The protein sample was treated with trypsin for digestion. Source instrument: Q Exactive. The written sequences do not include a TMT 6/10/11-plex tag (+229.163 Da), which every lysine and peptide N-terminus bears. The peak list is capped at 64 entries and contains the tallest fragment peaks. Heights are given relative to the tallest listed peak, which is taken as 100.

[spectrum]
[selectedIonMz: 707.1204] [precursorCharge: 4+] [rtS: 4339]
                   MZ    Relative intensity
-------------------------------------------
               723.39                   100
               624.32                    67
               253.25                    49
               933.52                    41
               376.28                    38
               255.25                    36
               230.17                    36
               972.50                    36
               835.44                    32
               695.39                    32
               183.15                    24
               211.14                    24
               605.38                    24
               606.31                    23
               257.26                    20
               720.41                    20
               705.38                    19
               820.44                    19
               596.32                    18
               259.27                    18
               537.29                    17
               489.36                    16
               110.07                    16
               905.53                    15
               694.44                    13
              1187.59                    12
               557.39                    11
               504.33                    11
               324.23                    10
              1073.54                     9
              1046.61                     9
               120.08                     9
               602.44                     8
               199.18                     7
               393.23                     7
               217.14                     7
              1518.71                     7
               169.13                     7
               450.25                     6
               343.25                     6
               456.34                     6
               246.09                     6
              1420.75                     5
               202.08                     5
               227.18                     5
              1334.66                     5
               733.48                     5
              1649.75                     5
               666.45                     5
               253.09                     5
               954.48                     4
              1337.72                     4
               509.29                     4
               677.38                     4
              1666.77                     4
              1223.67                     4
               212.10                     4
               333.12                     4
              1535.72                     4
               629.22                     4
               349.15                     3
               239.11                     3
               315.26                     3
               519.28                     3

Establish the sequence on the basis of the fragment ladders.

With m/z 707.1204 and charge 4+, the precursor has a neutral mass of 2824.452 Da.

y series read C-terminus first; origin at water plus a proton (19.018):
y1 376.28: +357.26 = K(+229.16)
y2 504.33: +128.05 = Q
y3 605.38: +101.05 = T
y4 720.41: +115.03 = D
y5 835.44: +115.03 = D
y6 972.50: +137.06 = H
y7 1073.54: +101.04 = T
y8 1187.59: +114.05 = N
y9 1334.66: +147.07 = F
y11 1535.72: +201.06 = a gap (could be N + S, in either order)
y12 1666.77: +131.05 = M
Beyond the last y ion, up to the whole peptide (MH+): 1158.69 = an unassigned stretch

Take a proton (1.007) as the start and read the b series from the N-terminus:
b1 393.23: +392.22 = Y with the terminal +229.16
b2 450.25: +57.02 = G
b3 537.29: +87.04 = S
b4 624.32: +87.03 = S
b5 723.39: +99.07 = V
b6 820.44: +97.05 = P
b7 933.52: +113.08 = L/I
b8 1046.61: +113.09 = L/I

b 1046.61 plus y 1666.77 differs from the neutral mass plus two protons by 113.09 = L/I

From these steps alone: YGSSVPLLLM(201.06 Da)FNTHDDTQK. Leu and Ile weigh the same, so both are written L.

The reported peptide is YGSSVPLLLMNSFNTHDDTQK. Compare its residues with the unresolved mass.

NS weighs 201.075, for the gap of 201.06.
Whole peptide: calculated 2824.447 Da, measured 2824.452.

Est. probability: 99%
Explained peaks:
ion	m/z
H immonium	110.07
F immonium	120.08
int. PL-CO	183.15
int. LL-CO	199.18
int. NS	202.08
int. PL	211.14
int. LL	227.18
intact tag	230.17
int. TH	239.11
int. MN	246.09
int. HD	253.09
int. PLL	324.23
int. MNS	333.12
int. NSF	349.15
y1	376.28
b1	393.23
b2	450.25
y2	504.33
a3	509.29
b3-H2O	519.28
b3	537.29
a4	596.32
y3	605.38
b4-H2O	606.31
b4	624.32
a5	695.39
b5-H2O	705.38
y4	720.41
b5	723.39
b6	820.44
y5	835.44
a7	905.53
b7	933.52
y6-H2O	954.48
y6	972.50
b8	1046.61
y7	1073.54
y8	1187.59
y9	1334.66
y11-NH3	1518.71
y11	1535.72
y12-NH3	1649.75
y12	1666.77